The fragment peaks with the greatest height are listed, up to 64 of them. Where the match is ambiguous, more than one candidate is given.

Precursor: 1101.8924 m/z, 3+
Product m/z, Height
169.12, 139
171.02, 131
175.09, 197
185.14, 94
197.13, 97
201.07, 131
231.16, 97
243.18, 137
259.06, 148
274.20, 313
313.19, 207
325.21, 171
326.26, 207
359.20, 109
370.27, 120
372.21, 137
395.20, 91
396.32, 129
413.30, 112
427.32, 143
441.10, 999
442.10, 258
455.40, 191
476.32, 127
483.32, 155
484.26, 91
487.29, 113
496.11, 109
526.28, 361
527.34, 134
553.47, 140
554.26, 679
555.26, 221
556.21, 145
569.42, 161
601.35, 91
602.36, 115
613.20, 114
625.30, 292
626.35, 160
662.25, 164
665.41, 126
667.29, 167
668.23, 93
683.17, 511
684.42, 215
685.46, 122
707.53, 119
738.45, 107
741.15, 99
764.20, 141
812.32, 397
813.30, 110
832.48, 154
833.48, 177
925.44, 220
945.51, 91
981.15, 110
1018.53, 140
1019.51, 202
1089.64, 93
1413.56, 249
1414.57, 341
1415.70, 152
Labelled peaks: y1 (175.09); y2 (274.20); y4 (476.32); y6 (662.25); y8 (832.48); y10 (1018.53); y11 (1089.64); y15 (1413.56); y15^2+ (707.53); y16^2+ (764.20); b3 (326.26); b4 (441.10); b5 (554.26); b6 (683.17); b7 (812.32); b8 (925.44); b29^2+ (1414.57); y3-17 (372.21); b4 M+1 (442.10); b5 M+1 (555.26); b7 M+1 (813.30)
Proposed peptide: [-17.0265]-QVDDLEELDIGIQAIAAIPVGAAGEGIGESDVR
Confidence in the match: speculative
Alternative assignments: [-17.0265]-QVDDLEELDIGIQALAAIPVGAAGEGIGESDVR [speculative]; [-17.0265]-QVDDLEELDLGIQAIAAIPVGAAGEGIGESDVR [speculative]
I/L variants: identical fragment masses.

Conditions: The sample: organism: Salmonella enterica serovar Typhimurium; material: cells; medium: M9CA medium with glucose. Proteins were cut into peptides with trypsin. Spectra from Orbitrap Fusion Lumos. Fragment masses are of low resolution, good to about 0.5 m/z.